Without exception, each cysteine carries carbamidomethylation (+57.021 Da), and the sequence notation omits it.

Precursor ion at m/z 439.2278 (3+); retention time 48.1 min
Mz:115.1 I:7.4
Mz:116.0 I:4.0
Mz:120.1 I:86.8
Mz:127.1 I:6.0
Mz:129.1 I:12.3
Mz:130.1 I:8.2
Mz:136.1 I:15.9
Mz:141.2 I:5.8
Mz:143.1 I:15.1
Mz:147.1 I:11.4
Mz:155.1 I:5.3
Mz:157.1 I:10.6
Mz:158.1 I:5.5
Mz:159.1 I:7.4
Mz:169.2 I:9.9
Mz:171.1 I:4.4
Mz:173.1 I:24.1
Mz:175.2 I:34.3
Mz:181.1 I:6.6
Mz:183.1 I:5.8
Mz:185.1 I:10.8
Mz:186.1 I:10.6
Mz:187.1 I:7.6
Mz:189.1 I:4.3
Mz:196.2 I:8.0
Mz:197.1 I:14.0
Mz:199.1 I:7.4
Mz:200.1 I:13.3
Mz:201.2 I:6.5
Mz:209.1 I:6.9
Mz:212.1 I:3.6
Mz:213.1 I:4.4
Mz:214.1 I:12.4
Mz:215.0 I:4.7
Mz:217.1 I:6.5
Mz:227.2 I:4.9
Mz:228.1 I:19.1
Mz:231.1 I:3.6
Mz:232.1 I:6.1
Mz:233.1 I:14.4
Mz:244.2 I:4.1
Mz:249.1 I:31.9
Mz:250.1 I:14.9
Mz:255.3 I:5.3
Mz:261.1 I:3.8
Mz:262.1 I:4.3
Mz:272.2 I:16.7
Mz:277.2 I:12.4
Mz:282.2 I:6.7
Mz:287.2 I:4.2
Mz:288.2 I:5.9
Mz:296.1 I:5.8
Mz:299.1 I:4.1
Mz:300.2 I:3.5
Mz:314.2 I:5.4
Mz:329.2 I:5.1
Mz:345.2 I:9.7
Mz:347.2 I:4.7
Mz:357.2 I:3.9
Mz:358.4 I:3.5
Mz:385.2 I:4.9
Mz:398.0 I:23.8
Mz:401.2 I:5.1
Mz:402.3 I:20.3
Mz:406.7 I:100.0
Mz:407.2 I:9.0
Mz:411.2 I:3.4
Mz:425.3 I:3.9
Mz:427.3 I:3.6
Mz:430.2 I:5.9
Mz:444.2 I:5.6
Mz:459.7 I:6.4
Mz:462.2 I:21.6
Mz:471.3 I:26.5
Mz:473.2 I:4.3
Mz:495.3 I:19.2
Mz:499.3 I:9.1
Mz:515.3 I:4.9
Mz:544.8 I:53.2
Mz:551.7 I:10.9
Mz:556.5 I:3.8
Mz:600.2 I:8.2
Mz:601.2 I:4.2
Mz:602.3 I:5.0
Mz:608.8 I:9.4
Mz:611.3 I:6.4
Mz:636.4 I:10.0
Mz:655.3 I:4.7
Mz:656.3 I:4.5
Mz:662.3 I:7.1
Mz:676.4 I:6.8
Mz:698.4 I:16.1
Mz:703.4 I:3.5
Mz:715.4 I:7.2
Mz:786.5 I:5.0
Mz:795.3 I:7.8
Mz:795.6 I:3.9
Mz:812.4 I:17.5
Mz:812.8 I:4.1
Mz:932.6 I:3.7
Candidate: GGLFEPSEARPR
Posterior probability: 0.99
PTMs: none; Monoisotopic mass: 1314.6680 Da; Explained intensity: 38%; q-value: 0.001; Protein match: CRAL-TRIO domain-containing protein (AB1Y20_021017, A0AB34JK87); Protein positions: 129-140; Species: Prymnesium parvum; Precursor neutral mass: 1314.662 Da
Peak identities: 175.2 y(1) | 272.2 y(2) | 499.3 y(4) | 715.4 y(6) | 812.4 y(7) | 406.7 y(7)(2+) | 471.3 y(8)(2+) | 544.8 y(9)(2+) | 115.1 b(2) | 228.1 b(3) | 157.1 y(1)-H2O | 698.4 y(6)-NH3 | 200.1 a(3) | 120.1 imm(F)

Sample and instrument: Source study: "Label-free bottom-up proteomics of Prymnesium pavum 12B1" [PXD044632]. The sample material stems from Prymnesium parvum. The sample: strain: 12B1; material: lyophilized cell pellet; extract: tryptic peptides (urea/SDS lysate). Proteolytic enzyme: trypsin. Peptides were fragmented with HCD and the spectra were recorded on Orbitrap Fusion. Low-resolution MS/MS; allow 0.5 m/z on fragment masses.